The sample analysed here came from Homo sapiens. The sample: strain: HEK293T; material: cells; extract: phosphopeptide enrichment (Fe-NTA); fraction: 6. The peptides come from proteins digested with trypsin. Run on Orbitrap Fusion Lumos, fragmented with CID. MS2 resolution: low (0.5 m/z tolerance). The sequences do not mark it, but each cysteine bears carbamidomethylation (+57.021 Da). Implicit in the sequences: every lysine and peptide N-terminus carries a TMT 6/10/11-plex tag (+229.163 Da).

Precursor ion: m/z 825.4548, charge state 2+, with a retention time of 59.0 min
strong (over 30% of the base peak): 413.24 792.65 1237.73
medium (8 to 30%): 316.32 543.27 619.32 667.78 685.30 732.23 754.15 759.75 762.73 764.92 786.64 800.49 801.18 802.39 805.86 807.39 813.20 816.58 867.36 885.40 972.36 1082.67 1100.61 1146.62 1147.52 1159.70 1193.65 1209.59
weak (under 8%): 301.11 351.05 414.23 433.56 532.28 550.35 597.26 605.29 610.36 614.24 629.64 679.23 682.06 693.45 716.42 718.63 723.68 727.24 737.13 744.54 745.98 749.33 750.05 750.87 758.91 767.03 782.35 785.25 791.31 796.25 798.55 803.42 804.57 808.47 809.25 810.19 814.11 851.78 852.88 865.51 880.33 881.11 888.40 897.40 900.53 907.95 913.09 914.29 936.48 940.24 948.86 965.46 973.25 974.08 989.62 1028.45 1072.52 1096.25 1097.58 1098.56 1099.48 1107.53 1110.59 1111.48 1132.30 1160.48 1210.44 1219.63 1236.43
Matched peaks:
ion	m/z
y(3) +PSL	316.32
y(4) +P	413.24
y(5) +H	550.35
y(9)	965.46
y(11) +AA	1107.53
b(1) +A	301.11
b(3) +LE	543.27
b(4) +A	614.24
b(5) +A	685.30
b(7) +SL	885.40
b(8) +S	972.36
b(9) +Q	1100.61
b(10) +H	1237.73
b(11)++ +P	667.78
y(5)-H2O	532.28
b(7)-H2O	867.36
b(9)-H2O	1082.67
a(10)	1209.59
parent-H2O++	816.58
b(8) M+1	973.25
Sequence: ALEAASLSQHPPSL
Confidence: very high, 99%
Next best: none
PTMs: only the fixed ones | Calculated monoisotopic mass: 1648.8987 Da | Mass error: -2.2 ppm | Bond coverage: 9 of 13 | Species: Homo sapiens | Peptide ends: one end was not made by the enzyme